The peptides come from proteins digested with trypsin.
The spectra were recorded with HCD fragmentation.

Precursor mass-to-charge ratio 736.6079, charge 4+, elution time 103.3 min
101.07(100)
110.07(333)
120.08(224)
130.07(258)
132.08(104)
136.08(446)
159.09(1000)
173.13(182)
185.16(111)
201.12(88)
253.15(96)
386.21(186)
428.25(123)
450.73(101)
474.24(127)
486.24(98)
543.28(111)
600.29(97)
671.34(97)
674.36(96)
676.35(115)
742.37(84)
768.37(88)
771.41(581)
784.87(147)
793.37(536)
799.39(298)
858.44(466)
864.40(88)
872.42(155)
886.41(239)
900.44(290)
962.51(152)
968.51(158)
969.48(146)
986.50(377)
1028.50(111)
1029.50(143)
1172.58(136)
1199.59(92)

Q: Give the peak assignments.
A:
474.24  y4
674.36  y6
771.41  y7
386.21  y7^2+
858.44  y8
986.50  y9
1172.58  y10
872.42  y23^3+
676.35  b5
900.44  b7
450.73  b7^2+
486.24  b8^2+
1199.59  b10
600.29  b10^2+
793.37  b14^2+
886.41  b15^2+
969.48  y9-NH3
864.40  y15-NH3^2+
784.87  b14-NH3^2+
173.13  int. IS-CO
201.12  int. IS
101.07  Q immonium
110.07  H immonium
159.09  W immonium

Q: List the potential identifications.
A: (carb)-ERHPISHAIDGTNNWWQSPSIQNGR (99%)

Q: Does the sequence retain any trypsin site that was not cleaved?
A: 1 skipped, after R2.

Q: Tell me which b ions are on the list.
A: b5, b7, b8, b10, b14 and b15.

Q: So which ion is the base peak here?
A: m/z 159.09 is due to W immonium, that is, the immonium ion of tryptophan.